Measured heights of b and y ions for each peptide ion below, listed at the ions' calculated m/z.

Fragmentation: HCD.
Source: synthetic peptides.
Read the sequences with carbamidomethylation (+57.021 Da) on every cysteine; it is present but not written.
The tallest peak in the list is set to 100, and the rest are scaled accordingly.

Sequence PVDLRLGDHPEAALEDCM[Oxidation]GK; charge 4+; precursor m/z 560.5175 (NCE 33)
(147.113, 6) <y1>,
(197.128, 15) <b2>,
(204.134, 18) <y2>,
(312.155, 29) <b3>,
(313.617, 2) <y5^2>,
(335.182, 1) <b9^3>,
(351.170, 13) <y3>,
(410.547, 60) <b11^3>,
(425.239, 1) <b4>,
(433.740, 20) <b8^2>,
(434.226, 59) <b12^3>,
(434.681, 4) <y7^2>,
(457.905, 19) <b13^3>,
(502.270, 72) <b9^2>,
(511.200, 27) <y4>,
(550.796, 6) <b10^2>,
(576.957, 1) <b16^3>,
(581.341, 4) <b5>,
(615.317, 56) <b11^2>,
(618.765, 18) <y11^2>,
(626.227, 45) <y5>,
(643.305, 17) <y17^3>,
(650.836, 81) <b12^2>,
(681.647, 8) <y18^3>,
(686.354, 100) <b13^2>,
(714.670, 8) <y19^3>,
(742.896, 15) <b14^2>,
(755.270, 57) <y6>,
(807.418, 23) <b15^2>,
(864.931, 5) <b16^2>,
(866.473, 51) <b8>,
(868.354, 26) <y7>,
(939.391, 15) <y8>,
(1003.532, 32) <b9>,
(1010.428, 24) <y9>,
(1139.471, 6) <y10>

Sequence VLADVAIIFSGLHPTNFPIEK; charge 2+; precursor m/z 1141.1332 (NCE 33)
(147.113, 8) <y1>,
(213.160, 30) <b2>,
(276.155, 12) <y2>,
(284.197, 17) <b3>,
(399.224, 79) <b4>,
(486.292, 55) <y4>,
(498.292, 26) <b5>,
(569.329, 66) <b6>,
(633.361, 13) <y5>,
(682.413, 37) <b7>,
(743.888, 9) <y13^2>,
(747.404, 8) <y6>,
(795.497, 11) <b8>,
(800.430, 11) <y14^2>,
(848.451, 7) <y7>,
(856.972, 6) <y15^2>,
(892.491, 9) <y16^2>,
(942.025, 9) <y17^2>,
(942.566, 6) <b9>,
(945.504, 100) <y8>,
(999.538, 6) <y18^2>,
(1035.057, 10) <y19^2>,
(1082.563, 24) <y9>,
(1086.619, 6) <b11>,
(1252.668, 33) <y11>,
(1336.762, 12) <b13>,
(1339.700, 40) <y12>,
(1486.769, 65) <y13>,
(1599.853, 57) <y14>,
(1712.937, 21) <y15>,
(1783.974, 22) <y16>,
(1795.974, 8) <b17>

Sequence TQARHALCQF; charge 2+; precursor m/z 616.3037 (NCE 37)
(166.086, 30) <y1>,
(230.114, 30) <b2>,
(294.145, 15) <y2>,
(297.659, 26) <b5^2>,
(333.178, 96) <b6^2>,
(389.720, 40) <b7^2>,
(454.175, 14) <y3>,
(457.252, 31) <b4>,
(469.735, 29) <b8^2>,
(594.311, 31) <b5>,
(665.348, 81) <b6>,
(778.432, 100) <b7>,
(938.463, 30) <b8>,
(1002.494, 35) <y8>

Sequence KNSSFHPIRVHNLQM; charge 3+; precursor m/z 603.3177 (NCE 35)
(150.058, 90) <y1>,
(243.145, 21) <b2>,
(278.117, 31) <y2>,
(330.177, 5) <b3>,
(351.172, 20) <b6^2>,
(391.201, 9) <y3>,
(534.291, 14) <b9^2>,
(554.308, 16) <y9^2>,
(564.278, 21) <b5>,
(622.838, 7) <y10^2>,
(642.303, 9) <y5>,
(652.355, 54) <b11^2>,
(701.337, 67) <b6>,
(709.376, 100) <b12^2>,
(765.918, 66) <b13^2>,
(783.404, 34) <y13^2>,
(840.425, 17) <y14^2>,
(897.472, 9) <y7>,
(911.473, 10) <b8>,
(1107.609, 37) <y9>

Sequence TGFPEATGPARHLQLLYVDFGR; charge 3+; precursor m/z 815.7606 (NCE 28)
(159.076, 5) <b2>,
(175.119, 3) <y1>,
(306.145, 9) <b3>,
(379.209, 24) <y3>,
(403.198, 2) <b4>,
(494.236, 3) <y4>,
(532.240, 1) <b5>,
(593.304, 8) <y5>,
(603.277, 4) <b6>,
(611.802, 2) <b12^2>,
(668.344, 4) <b13^2>,
(680.872, 2) <y11^2>,
(732.373, 8) <b14^2>,
(756.367, 19) <y6>,
(758.923, 2) <y12^2>,
(761.346, 1) <b8>,
(788.915, 8) <b15^2>,
(842.968, 13) <y14^2>,
(845.457, 6) <b16^2>,
(869.452, 10) <y7>,
(871.478, 33) <y15^2>,
(922.002, 32) <y16^2>,
(926.989, 3) <b17^2>,
(957.521, 40) <y17^2>,
(982.536, 10) <y8>,
(1022.042, 21) <y18^2>,
(1034.036, 5) <b19^2>,
(1070.568, 100) <y19^2>,
(1085.537, 1) <b11>,
(1110.594, 6) <y9>,
(1144.103, 2) <y20^2>,
(1172.614, 2) <y21^2>,
(1222.596, 1) <b12>,
(1223.678, 3) <y10>

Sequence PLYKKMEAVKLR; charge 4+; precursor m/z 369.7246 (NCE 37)
(175.119, 100) <y1>,
(211.144, 8) <b2>,
(288.203, 51) <y2>,
(416.298, 28) <y3>,
(487.794, 7) <y8^2>,
(515.366, 7) <y4>,
(586.404, 18) <y5>,
(715.446, 18) <y6>,
(846.487, 21) <y7>,
(974.582, 10) <y8>

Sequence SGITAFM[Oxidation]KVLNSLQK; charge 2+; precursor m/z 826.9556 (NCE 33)
(145.061, 3) <b2>,
(147.113, 42) <y1>,
(258.145, 100) <b3>,
(275.171, 54) <y2>,
(359.193, 42) <b4>,
(388.255, 22) <y3>,
(430.230, 36) <b5>,
(465.293, 2) <y8^2>,
(475.287, 28) <y4>,
(532.794, 3) <b10^2>,
(538.810, 7) <y9^2>,
(577.298, 21) <b6>,
(589.330, 40) <y5>,
(589.816, 4) <b11^2>,
(612.344, 18) <y10^2>,
(633.332, 10) <b12^2>,
(647.863, 19) <y11^2>,
(689.874, 5) <b13^2>,
(698.387, 37) <y12^2>,
(702.414, 57) <y6>,
(724.333, 9) <b7>,
(754.929, 5) <y13^2>,
(801.483, 45) <y7>,
(852.428, 7) <b8>,
(929.578, 45) <y8>,
(951.497, 22) <b9>,
(1064.581, 13) <b10>,
(1076.613, 25) <y9>,
(1178.624, 7) <b11>,
(1223.682, 28) <y10>,
(1265.656, 5) <b12>,
(1294.719, 15) <y11>,
(1378.740, 8) <b13>,
(1395.766, 9) <y12>,
(1506.798, 3) <b14>

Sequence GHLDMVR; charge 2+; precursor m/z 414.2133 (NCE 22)
(175.119, 14) <y1>,
(195.088, 82) <b2>,
(308.172, 20) <b3>,
(385.703, 27) <y6^2>,
(520.255, 38) <y4>,
(633.339, 100) <y5>

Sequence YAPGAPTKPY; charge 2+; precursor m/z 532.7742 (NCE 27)
(182.081, 1) <y1>,
(235.108, 4) <b2>,
(279.134, 6) <y2>,
(303.168, 1) <y5^2>,
(332.160, 1) <b3>,
(338.687, 1) <y6^2>,
(389.182, 1) <b4>,
(393.711, 1) <b8^2>,
(407.229, 1) <y3>,
(415.724, 100) <y8^2>,
(442.237, 1) <b9^2>,
(451.243, 2) <y9^2>,
(460.219, 2) <b5>,
(508.277, 1) <y4>,
(557.272, 1) <b6>,
(605.329, 9) <y5>,
(676.366, 2) <y6>,
(733.388, 4) <y7>,
(786.414, 1) <b8>,
(830.441, 7) <y8>,
(901.478, 1) <y9>

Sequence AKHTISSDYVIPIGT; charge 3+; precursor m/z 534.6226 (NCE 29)
(120.066, 50) <y1>,
(177.087, 60) <y2>,
(200.139, 3) <b2>,
(276.169, 1) <b5^2>,
(290.171, 3) <y3>,
(319.685, 2) <b6^2>,
(337.198, 2) <b3>,
(363.201, 3) <b7^2>,
(387.224, 30) <y4>,
(420.714, 32) <b8^2>,
(438.246, 6) <b4>,
(500.308, 1) <y5>,
(502.246, 53) <b9^2>,
(551.330, 8) <b5>,
(551.780, 100) <b10^2>,
(608.322, 62) <b11^2>,
(638.362, 4) <b6>,
(656.848, 32) <b12^2>,
(713.390, 4) <b13^2>,
(725.394, 3) <b7>,
(741.901, 1) <b14^2>,
(840.421, 16) <b8>,
(1003.484, 24) <b9>,
(1102.553, 42) <b10>,
(1215.637, 29) <b11>,
(1312.690, 2) <b12>

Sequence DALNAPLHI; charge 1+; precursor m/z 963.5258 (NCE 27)
(269.161, 47) <y2>,
(300.155, 3) <b3>,
(414.198, 6) <b4>,
(479.298, 100) <y4>,
(485.235, 20) <b5>,
(550.335, 23) <y5>,
(582.288, 4) <b6>,
(664.378, 12) <y6>,
(695.372, 7) <b7>,
(777.462, 7) <y7>,
(832.431, 32) <b8>,
(848.499, 16) <y8>

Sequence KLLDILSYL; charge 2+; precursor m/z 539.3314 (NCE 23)
(132.102, 64) <y1>,
(242.186, 2) <b2>,
(295.165, 67) <y2>,
(348.736, 2) <b6^2>,
(355.270, 8) <b3>,
(382.197, 18) <y3>,
(392.252, 8) <b7^2>,
(470.297, 8) <b4>,
(473.784, 3) <b8^2>,
(495.281, 12) <y4>,
(583.381, 29) <b5>,
(608.365, 2) <y5>,
(696.465, 48) <b6>,
(723.392, 1) <y6>,
(783.497, 98) <b7>,
(836.476, 1) <y7>,
(946.561, 100) <b8>

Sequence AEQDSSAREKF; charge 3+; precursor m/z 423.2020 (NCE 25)
(166.086, 9) <y1>,
(201.087, 50) <b2>,
(294.181, 6) <y2>,
(369.201, 9) <y6^2>,
(412.717, 22) <y7^2>,
(470.230, 50) <y8^2>,
(534.259, 100) <y9^2>,
(598.781, 33) <y10^2>,
(737.394, 8) <y6>,
(824.426, 11) <y7>,
(939.453, 8) <y8>